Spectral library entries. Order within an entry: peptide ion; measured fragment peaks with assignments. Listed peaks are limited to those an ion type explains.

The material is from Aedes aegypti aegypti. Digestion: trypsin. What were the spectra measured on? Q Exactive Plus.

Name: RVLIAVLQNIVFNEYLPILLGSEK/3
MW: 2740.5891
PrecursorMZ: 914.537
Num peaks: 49
101.071 9 imm. Q
120.081 41 b2-17^2
129.102 6 y1-18
136.076 32 imm. Y
183.149 12 int. LP-28
199.180 15 int. LI-28
200.139 9 int. NI-28
211.143 14 int. LP
226.082 9 int. NE-18
227.175 25 int. LI
228.134 13 int. NI
242.150 13 int. LQ
243.109 18 int. QN
244.091 13 int. NE
262.118 11 int. FN
324.228 13 int. LPI
356.192 15 int. LQN
383.270 18 b7^2
391.161 16 int. FNE
407.155 11 int. NEY
420.208 25 y4
437.313 6 int. LPIL
447.300 8 b8^2
482.347 8 b4
504.321 38 b9^2
533.292 20 y5
553.382 17 b5
560.863 36 b10^2
624.454 6 a6
646.375 21 y6
652.449 65 b6
765.533 36 b7
805.475 15 b14^2
856.512 100 y8
893.592 26 b8
934.546 48 b16-18^2
969.598 27 y9
1007.635 62 b9
1092.729 12 a10
1120.720 26 b10
1132.664 28 y10
1219.786 30 b11
1261.692 12 y11
1366.864 9 b12
1375.745 16 y12
1505.774 6 y13-17
1522.813 21 y13
1621.869 9 y14
1622.884 12 y14 13C
Certainty: firm

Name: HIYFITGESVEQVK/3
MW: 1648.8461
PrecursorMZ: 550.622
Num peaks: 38
101.071 11 imm. Q
102.055 27 imm. E
110.072 100 imm. H
120.081 45 imm. F
129.102 33 y1-18
130.086 29 y1-17
136.076 50 imm. Y
141.066 12 int. TG-18
147.113 57 y1
159.076 30 int. TG
159.111 15 int. SV-28
169.097 12 int. SV-18
187.071 21 int. GE
187.106 11 int. SV
200.139 52 int. QV-28
223.155 45 a2
228.134 21 int. QV
240.097 9 int. EQ-18
246.180 17 y2
251.150 48 b2
258.108 15 int. EQ
288.119 11 int. TGE
357.214 9 y3-17
374.239 11 y3
379.205 21 b6-18^2
396.203 23 b3-18
414.212 37 b3
444.208 10 int. SVEQ
503.282 42 y4
561.281 91 b4
602.350 21 y5
646.371 10 a5
674.366 32 b5
689.383 52 y6
818.425 13 y7
832.437 9 b7
875.445 39 y8
976.496 19 y9
Certainty: firm

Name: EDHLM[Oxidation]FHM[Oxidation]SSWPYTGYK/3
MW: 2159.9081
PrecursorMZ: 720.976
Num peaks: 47
110.071 69 imm. H
120.081 8 imm. F
129.102 24 y1-18
130.086 17 y1-17
136.076 36 imm. Y
147.113 29 y1
159.091 20 imm. W
233.128 10 int. PY-28
261.123 9 int. PY
310.175 12 y2
344.160 7 int. PYT-18
362.170 7 int. PYT
364.124 27 b3-18
364.684 9 y6^2
367.197 21 y3
382.135 21 b3
419.192 9 int. PYTG
449.213 7 y7-17^2
454.689 15 b7-18^2
463.694 13 b7^2
468.244 26 y4
477.208 11 b4-18
495.220 9 b4
528.206 8 b8-18^2
582.254 6 int. PYTGY
615.236 8 b10-18^2
624.242 13 b10^2
631.307 11 y5
639.620 6 y15^3
642.251 7 b5
654.799 6 y11-64^2
686.801 7 y11^2
699.643 6 precursor-64^3
708.280 6 b11-18^2
714.971 9 precursor-18^3
728.359 100 y6
761.329 5 a6
771.316 6 b6-18
789.319 7 b6
858.397 8 y14-64^2
858.898 12 y14-64^2 13C
890.395 7 y14^2
914.439 21 y7
1001.473 16 y8
1088.502 33 y9
1171.541 15 y10-64
1235.543 6 y10
Certainty: firm

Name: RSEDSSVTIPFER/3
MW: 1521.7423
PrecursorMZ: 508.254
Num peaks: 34
112.087 1 imm. R-17
175.119 16 y1
183.113 3 int. VT-18
187.144 9 int. TI-28
201.123 2 int. VT
215.138 2 int. TI
217.133 6 int. PF-28
245.128 4 int. PF
274.644 22 y4^2
287.135 3 y2-17
304.160 4 y2
322.634 3 b6-18^2
373.182 2 b3
374.170 3 int. PFE
422.692 6 b8-18^2
431.698 5 b8^2
434.201 2 y3-17
451.229 11 y3
488.206 10 b4
531.257 9 y4-17
548.282 100 y4
557.230 5 b5-18
575.241 8 b5
634.279 7 a6
644.263 17 b6-18
661.366 10 y5
662.272 35 b6
733.346 9 a7
761.341 13 b7
834.392 6 a8
844.377 33 b8-18
862.387 18 b8
947.475 5 a9
975.469 2 b9
Certainty: firm

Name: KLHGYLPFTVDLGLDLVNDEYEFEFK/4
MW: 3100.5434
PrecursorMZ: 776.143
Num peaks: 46
102.055 15 imm. E
120.081 57 imm. F
129.102 38 y1-18
136.076 50 imm. Y
147.113 28 y1
171.112 20 int. LG
173.128 25 int. TV-28
201.123 63 int. TV
217.133 19 int. PF-28
229.118 51 int. DL
230.077 22 int. ND
245.128 17 int. PF
251.150 20 int. LH
277.118 19 int. EF
286.139 87 int. DLG
293.112 18 int. EY
294.181 55 y2
316.150 30 int. TVD
346.175 18 int. PFT
359.119 21 int. NDE
399.223 53 int. DLGL
405.215 16 y3-18
423.223 20 y3
471.235 34 int. LHGY
520.289 19 b9-18^2
529.294 29 b9^2
560.271 39 int. PFTVD
570.291 48 y4
599.331 20 b5
627.335 18 b11-18^2
636.342 83 b11^2
692.883 31 b12^2
699.329 38 y5
712.412 81 b6
721.394 66 b13^2
835.450 77 b15^2
862.395 66 y6
891.993 21 b16^2
956.535 22 b8
991.440 36 y7
1106.466 40 y8
1156.650 19 b10
1203.485 21 y9-17
1220.509 100 y9
1271.678 25 b11
1319.576 19 y10
Certainty: firm

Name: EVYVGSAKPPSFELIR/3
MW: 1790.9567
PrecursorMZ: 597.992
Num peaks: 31
102.055 5 a1
120.081 13 imm. F
136.076 83 imm. Y
175.119 11 y1
200.139 17 int. AK
201.123 50 a2
211.107 7 b2-18
229.118 27 b2
235.143 25 int. VY-28
263.138 7 int. VY
269.161 2 int. SAK-18
287.169 3 int. SAK
315.166 3 int. VGSA
344.192 3 int. GSAK
374.171 10 b3-18
392.180 8 b3
401.285 4 y3
431.245 4 y7^2
479.771 25 y8^2
543.818 4 y9^2
651.363 16 y12^2
677.398 3 y5
700.899 7 y13^2
782.427 5 y14^2
782.930 7 y14^2 13C
861.482 16 y7
940.524 3 y8-18
941.510 5 y8-17
958.534 100 y8
1086.631 4 y9
1301.725 2 y12
Certainty: firm